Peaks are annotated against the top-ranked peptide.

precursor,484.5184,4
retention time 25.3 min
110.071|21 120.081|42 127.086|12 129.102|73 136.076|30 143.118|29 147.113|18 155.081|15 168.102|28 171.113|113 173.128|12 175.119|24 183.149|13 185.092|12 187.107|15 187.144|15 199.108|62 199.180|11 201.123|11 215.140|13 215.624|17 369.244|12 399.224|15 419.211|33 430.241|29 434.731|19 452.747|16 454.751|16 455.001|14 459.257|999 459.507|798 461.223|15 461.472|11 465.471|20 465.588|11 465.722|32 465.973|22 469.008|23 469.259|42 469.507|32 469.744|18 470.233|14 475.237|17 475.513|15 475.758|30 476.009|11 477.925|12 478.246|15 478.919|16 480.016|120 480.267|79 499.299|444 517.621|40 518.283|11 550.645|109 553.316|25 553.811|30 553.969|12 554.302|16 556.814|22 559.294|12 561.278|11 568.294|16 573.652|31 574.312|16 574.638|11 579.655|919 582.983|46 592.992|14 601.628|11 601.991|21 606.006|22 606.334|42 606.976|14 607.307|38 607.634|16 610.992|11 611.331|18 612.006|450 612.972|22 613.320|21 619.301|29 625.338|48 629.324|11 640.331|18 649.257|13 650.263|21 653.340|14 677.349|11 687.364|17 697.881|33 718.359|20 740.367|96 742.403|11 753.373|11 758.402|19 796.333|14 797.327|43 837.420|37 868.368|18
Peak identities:
  175.119 y(1) +R
  430.241 y(4) +PGT
  215.624 y(4)++
  499.299 y(9)++
  556.814 y(10)++ +D
  697.881 y(13)++ +PGQ
  465.588 y(13)+++
  517.621 y(14)+++ +R
  550.645 y(15)+++ +V
  579.655 y(16)+++ +S
  612.006 y(17)+++ +P
  459.257 y(17)++++
  199.108 b(2) +TP
  553.969 b(16)+++
  611.331 y(6)-H2O
  461.223 b(9)-NH3++
  171.113 a(2)
  480.016 precursor-H2O++++
  127.086 internal PG-CO
  155.081 internal PG
  185.092 internal PS
  187.107 internal SV
  653.340 internal PGQDVR
  459.507 y(17)++++ iso1
  480.267 precursor-H2O++++ iso1
  554.302 b(16)+++ iso1
Possible identities:
#1 TPSVRPGQDVRLQAPGTR, very strong, 98%
Mods: none
Formula: C81H139N29O26
Monoisotopic mass: 1934.0446 Da
Precursor mass error: -0.1 ppm
Matched intensity: 73%
Backbone bonds with an ion: 10 of 17
Precursor neutral mass: 1934.044 Da
Stretches of unproven order: P6-Q8, V10-A14, P15-G16

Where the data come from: Fragmentation: HCD. No biological sample was used; the peptides were synthesised.